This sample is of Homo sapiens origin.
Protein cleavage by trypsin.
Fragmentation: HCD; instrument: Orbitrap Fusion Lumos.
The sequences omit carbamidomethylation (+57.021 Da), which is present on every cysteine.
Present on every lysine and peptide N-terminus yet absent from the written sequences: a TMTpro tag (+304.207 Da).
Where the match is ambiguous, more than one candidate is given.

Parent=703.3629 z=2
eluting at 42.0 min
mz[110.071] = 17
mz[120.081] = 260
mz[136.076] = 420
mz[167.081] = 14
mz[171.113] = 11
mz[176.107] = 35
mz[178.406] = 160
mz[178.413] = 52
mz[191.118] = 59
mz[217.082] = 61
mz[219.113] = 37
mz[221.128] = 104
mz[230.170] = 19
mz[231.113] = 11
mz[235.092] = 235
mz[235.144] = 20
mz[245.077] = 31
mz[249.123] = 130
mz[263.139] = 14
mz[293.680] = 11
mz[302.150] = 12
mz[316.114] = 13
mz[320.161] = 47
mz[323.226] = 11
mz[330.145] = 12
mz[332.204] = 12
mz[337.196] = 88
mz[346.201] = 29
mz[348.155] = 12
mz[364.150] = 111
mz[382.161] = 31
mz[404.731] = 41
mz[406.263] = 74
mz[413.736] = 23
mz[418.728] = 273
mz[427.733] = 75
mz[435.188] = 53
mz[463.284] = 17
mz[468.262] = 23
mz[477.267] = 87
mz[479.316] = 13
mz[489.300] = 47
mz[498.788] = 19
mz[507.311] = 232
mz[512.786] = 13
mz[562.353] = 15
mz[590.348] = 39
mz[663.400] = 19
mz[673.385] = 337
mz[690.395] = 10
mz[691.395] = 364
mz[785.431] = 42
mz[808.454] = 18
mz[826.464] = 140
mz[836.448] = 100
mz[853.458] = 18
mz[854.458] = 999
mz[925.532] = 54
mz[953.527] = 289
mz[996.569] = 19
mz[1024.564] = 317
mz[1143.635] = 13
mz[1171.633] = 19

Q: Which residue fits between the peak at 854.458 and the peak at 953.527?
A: Observed 99.069, residue mass 99.068, matched to valine (V).

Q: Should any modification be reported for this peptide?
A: The answer is no.

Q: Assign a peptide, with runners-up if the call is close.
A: {"TTPSYVAFTD": "99%"}

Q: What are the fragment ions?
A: 120.08 [imm. F] | 136.08 [imm. Y] | 171.11 [VA internal] | 191.12 [AF-CO internal] | 217.08 [y2-H2O] | 219.11 [AF internal] | 221.13 [FT-CO internal] | 231.11 [FT-H2O internal] | 235.09 [y2] | 235.14 [YV-CO internal] | 249.12 [FT internal] | 263.14 [YV internal] | 302.15 [AFT-H2O internal] | 320.16 [AFT internal] | 330.15 [PSY-H2O internal] | 348.16 [PSY internal] | 364.15 [y3-H2O] | 382.16 [y3] | 406.26 [b1] | 435.19 [y4-H2O] | 479.32 [a2] | 489.30 [b2-H2O] | 507.31 [b2] | 663.40 [a4] | 673.39 [b4-H2O] | 691.40 [b4] | 826.46 [a5] | 836.45 [b5-H2O] | 854.46 [b5] | 925.53 [a6] | 953.53 [b6] | 996.57 [a7] | 1024.56 [b7] | 1143.64 [a8] | 1171.63 [b8]

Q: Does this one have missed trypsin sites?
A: Missed cleavages: none.

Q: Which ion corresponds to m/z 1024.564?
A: m/z 1024.564 is labelled b7, which refers to the first 7 residues (TTPSYVA), charge 1+.